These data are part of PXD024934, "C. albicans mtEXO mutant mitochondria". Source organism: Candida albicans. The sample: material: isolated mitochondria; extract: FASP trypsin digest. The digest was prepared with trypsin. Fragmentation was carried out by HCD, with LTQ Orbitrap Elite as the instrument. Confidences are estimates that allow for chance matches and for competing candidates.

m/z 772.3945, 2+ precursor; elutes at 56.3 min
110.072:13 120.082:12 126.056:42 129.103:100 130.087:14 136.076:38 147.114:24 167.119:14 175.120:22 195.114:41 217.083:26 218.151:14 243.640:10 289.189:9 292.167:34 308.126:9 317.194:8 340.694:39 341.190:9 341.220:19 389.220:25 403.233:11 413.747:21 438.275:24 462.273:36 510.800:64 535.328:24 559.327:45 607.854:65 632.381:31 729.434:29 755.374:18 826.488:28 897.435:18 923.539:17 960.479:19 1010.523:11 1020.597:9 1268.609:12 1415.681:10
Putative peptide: KFEELTETYNAAK (0.90)
Modifications: none | Calculated mass: 1542.7566 Da | Mass error: +11.6 ppm | Cleavages seen: 8 of 12 | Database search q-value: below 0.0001 | Protein's organism: Candida albicans | Stretches of unproven order: T6-Y9
Annotated peaks:
120.082 → imm F
129.103 → y1-H2O+
130.087 → y1-NH3+
136.076 → imm Y
147.114 → y1+
218.151 → y2+
289.189 → y3+
403.233 → y4+
897.435 → y8+
960.479 → b8-H2O+
1010.523 → y9+
1268.609 → y11+
1415.681 → y12+